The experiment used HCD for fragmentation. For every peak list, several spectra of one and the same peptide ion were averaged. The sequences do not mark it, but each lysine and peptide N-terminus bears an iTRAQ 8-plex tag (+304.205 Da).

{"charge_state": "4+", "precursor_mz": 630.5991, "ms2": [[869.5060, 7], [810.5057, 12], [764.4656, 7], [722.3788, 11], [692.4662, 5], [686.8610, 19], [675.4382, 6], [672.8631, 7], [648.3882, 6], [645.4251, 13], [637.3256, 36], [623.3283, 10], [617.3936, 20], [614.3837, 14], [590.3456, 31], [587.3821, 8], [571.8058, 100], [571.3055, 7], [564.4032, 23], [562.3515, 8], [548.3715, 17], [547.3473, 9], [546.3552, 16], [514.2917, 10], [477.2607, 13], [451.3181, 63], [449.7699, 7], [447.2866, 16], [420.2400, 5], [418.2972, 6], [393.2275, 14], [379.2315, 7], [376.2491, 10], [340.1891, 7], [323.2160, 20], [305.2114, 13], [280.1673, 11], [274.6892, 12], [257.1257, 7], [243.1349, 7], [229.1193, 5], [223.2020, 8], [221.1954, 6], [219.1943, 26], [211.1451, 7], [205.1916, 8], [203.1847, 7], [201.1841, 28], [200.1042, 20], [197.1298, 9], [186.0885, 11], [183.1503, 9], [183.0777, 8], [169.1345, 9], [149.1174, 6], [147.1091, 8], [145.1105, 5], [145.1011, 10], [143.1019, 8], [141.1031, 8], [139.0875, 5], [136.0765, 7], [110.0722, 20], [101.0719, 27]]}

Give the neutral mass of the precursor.
2518.367 Da, which is the difference m/z − 1.00728 multiplied by 4.

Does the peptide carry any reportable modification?
No, nothing to report.

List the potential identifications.
IETHLEDMVAQANAQLK
Match probability: 99%
Other contenders: none found

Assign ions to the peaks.
101.0719 (imm(Q)), 110.0722 (imm(H)), 257.1257 (internal ANA), 305.2114 (cleaved tag), 393.2275 (b(4)++), 418.2972 (b(1)), 449.7699 (b(5)++), 451.3181 (y(1)), 514.2917 (b(6)++), 564.4032 (y(2)), 571.8058 (b(7)++), 637.3256 (b(8)++), 648.3882 (b(3)), 675.4382 (y(3)-NH3), 686.8610 (b(9)++), 692.4662 (y(3)), 722.3788 (b(10)++)

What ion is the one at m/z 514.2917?
Peak at m/z 514.2917, assigned b(6)++: the first 6 residues (IETHLE), charge 2+.

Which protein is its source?
Protein YdgA (ydgA, P77804), residues 29 to 45.